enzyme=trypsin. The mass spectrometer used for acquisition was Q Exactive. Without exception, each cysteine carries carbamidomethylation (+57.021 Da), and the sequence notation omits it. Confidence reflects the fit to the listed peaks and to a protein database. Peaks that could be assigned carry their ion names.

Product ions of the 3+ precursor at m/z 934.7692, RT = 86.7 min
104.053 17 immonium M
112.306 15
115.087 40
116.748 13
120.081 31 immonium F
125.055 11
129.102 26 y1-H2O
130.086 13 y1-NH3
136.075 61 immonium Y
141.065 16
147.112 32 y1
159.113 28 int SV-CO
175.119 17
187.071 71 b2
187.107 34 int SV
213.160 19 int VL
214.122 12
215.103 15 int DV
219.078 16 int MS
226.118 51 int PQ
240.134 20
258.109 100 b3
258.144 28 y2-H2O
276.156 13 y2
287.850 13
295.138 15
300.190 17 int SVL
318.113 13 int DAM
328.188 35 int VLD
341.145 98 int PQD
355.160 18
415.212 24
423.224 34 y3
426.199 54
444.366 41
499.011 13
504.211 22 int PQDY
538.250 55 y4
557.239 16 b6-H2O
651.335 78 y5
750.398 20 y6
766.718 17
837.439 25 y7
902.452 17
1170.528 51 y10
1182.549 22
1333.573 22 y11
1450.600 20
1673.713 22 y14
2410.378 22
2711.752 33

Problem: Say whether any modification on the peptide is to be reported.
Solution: No.

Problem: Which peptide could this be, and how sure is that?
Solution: ADAMSVLDVINPQDYSDMSVLDFEK
Estimated confidence: 0.99
Alternatives: none close

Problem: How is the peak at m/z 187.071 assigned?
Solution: m/z 187.071 is due to b2, that is, the first 2 residues (AD), charge 1+.

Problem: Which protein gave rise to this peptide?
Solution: DUF5723 domain-containing protein (TPHV1_60064, A0A0B7H2A9, Treponema phagedenis), residues 176 to 200; it is shared, with other genes numbering 1.